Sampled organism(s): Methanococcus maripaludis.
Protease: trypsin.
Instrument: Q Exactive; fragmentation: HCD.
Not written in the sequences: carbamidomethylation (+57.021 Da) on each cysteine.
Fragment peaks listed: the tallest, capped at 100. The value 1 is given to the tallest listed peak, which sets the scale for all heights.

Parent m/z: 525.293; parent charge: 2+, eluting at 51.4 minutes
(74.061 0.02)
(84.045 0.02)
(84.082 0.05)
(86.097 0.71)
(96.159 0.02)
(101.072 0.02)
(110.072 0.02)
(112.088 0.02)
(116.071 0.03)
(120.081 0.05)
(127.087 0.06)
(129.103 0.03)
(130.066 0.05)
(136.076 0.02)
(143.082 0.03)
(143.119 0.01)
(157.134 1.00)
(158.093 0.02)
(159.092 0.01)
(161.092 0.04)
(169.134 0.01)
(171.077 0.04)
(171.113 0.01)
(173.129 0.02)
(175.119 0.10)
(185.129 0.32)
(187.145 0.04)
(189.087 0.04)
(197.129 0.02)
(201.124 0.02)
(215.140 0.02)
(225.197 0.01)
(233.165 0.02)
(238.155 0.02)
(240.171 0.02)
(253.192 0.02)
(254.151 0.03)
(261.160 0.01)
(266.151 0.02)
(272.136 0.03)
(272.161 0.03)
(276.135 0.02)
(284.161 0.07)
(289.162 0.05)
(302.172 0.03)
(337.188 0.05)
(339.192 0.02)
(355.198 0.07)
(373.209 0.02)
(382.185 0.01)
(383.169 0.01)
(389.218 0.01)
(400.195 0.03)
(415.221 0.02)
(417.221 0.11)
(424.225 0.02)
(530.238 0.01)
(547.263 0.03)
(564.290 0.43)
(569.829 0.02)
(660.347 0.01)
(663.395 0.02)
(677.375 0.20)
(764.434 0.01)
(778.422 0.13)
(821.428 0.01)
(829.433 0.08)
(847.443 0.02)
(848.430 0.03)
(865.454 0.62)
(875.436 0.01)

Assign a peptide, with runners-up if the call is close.
AISTLFQNR [99%]

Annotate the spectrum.
157.134 [a2] | 86.097 [imm. L/I] | 865.454 [y7] | 564.290 [y4] | 185.129 [b2] | 677.375 [y5] | 778.422 [y6] | 417.221 [y3] | 175.119 [y1] | 284.161 [internal IST-H2O] | 355.198 [b4-H2O] | 120.081 [imm. F] | 289.162 [y2] | 189.087 [internal ST] | 161.092 [internal ST-CO] | 171.077 [internal ST-H2O] | 187.145 [internal TL-CO] | 272.161 [b3] | 254.151 [b3-H2O] | 272.136 [y2-NH3] | 400.195 [y3-NH3] | 547.263 [y4-NH3] | 848.430 [y7-NH3] | 302.172 [internal IST] | 215.140 [internal TL] | 74.061 [imm. T] | 847.443 [y7-H2O] | 84.045 [imm. Q-NH3] | 233.165 [internal LF-CO] | 201.124 [internal IS] | 158.093 [y1-NH3] | 373.209 [b4] | 276.135 [internal FQ] | 339.192 [y5²⁺] | 424.225 [y7-H2O²⁺] | 197.129 [internal TL-H2O] | 173.129 [internal IS-CO] | 101.072 [imm. Q] | 112.088 [imm. R-NH3] | 660.347 [y5-NH3] | 389.218 [internal LFQ] | 261.160 [internal LF]

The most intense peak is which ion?
m/z 157.134 represents a2, namely the first 2 residues (AI), charge 1+, minus CO.

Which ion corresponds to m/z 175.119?
At m/z 175.119: y1, corresponding to the last residue (R), charge 1+.

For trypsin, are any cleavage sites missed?
No, none.